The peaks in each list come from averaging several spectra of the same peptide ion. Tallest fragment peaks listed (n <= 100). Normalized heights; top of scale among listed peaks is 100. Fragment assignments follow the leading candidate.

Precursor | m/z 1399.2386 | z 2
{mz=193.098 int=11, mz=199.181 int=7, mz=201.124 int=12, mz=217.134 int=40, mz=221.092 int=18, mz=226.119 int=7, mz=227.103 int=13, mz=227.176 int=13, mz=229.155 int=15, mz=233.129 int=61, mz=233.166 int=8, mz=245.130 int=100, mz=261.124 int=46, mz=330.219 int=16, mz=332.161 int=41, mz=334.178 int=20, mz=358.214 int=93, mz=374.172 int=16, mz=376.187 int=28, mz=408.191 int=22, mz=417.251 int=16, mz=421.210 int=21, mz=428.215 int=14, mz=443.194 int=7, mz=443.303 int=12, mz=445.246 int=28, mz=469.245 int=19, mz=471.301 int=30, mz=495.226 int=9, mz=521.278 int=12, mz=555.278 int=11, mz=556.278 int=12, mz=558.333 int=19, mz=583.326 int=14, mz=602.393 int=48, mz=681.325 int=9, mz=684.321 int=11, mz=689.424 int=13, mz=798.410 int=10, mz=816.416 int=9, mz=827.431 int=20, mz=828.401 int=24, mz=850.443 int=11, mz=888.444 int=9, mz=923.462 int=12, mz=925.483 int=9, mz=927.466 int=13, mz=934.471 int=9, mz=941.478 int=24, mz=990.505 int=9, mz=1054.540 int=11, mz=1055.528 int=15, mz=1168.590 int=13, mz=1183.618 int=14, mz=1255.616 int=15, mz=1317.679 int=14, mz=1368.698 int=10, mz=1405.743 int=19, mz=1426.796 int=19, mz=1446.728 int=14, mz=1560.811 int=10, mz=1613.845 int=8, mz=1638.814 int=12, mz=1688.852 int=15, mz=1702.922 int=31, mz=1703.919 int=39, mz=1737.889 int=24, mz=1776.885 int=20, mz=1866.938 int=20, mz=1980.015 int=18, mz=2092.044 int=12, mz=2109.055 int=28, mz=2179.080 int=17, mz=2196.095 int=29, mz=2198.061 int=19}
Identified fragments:
602.393 y5
689.424 y6 +S
221.092 b2 +GY
334.178 b3 +L
421.210 b4 +S
681.325 b6 +PY
828.401 b7 +F
941.478 b8 +I
1055.528 b9 +N
1183.618 b10 +K
1638.814 b15
1737.889 b16 +V
1866.938 b17 +E
1980.015 b18 +L
990.505 b18^2+
2109.055 b19 +E
2196.095 b20 +S
227.176 y2-18
923.462 b8-18
2092.044 b19-17
2179.080 b20-17
193.098 a2
332.161 internal-SPF
358.214 internal-PFI
408.191 internal-PYF
445.246 internal-SPFI
469.245 internal-NKPE
471.301 internal-PFIL
495.226 internal-SPYF
521.278 internal-PYFI
555.278 internal-PETGAV
Putative IDs:
1) GYLSPYFINKPETGAVELESPFILL, 99%
Modified residues: none | Elemental formula: C134H201N27O38 | Share of listed intensity explained: 45% | Bond coverage: 14 of 24 | Protein match: Chaperonin GroEL (groEL, P0A6F5) | Location: 198-222 | Residues whose order the peaks leave open: G1-Y2, P5-Y6, P11-A15, P21-L25

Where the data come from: The sample material stems from Escherichia coli. The technique used to fragment the peptides was HCD.